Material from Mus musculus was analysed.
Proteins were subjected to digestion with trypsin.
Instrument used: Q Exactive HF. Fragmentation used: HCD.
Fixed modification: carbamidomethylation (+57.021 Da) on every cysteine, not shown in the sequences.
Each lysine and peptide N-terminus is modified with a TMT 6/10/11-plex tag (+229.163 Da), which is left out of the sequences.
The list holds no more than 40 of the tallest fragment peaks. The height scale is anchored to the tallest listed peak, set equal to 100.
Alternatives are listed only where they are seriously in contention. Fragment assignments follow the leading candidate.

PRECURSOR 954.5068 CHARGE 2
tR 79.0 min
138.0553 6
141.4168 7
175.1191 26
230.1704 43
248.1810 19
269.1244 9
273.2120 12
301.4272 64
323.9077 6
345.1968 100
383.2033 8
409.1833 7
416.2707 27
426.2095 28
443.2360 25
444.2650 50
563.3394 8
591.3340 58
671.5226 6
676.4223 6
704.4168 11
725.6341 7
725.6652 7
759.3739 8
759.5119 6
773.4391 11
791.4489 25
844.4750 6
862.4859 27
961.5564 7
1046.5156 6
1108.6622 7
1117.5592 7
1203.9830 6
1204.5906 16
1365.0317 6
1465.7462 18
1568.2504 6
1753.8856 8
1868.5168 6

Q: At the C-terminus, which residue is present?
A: R, arginine.

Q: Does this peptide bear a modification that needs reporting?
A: None.

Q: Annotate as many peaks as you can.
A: 175.1191 (y1 +R) | 443.2360 (y4 +PGN) | 759.3739 (y8) | 1046.5156 (y11 +VST) | 1117.5592 (y12 +A) | 1204.5906 (y13 +S) | 345.1968 (b1 +D) | 444.2650 (b2 +V) | 591.3340 (b3 +F) | 704.4168 (b4 +L) | 791.4489 (b5 +S) | 862.4859 (b6 +A) | 961.5564 (b7 +V) | 426.2095 (y4-NH3) | 773.4391 (b5-H2O) | 844.4750 (b6-H2O) | 416.2707 (a2) | 563.3394 (a3) | 676.4223 (a4) | 269.1244 (int PGN) | 230.1704 (cleaved tag)

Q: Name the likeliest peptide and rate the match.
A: DVFLSAVSTAASSPGNR
Estimated confidence: 0.99

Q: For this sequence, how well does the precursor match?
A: Calculated m/z: 954.5048; error: +2.0 ppm.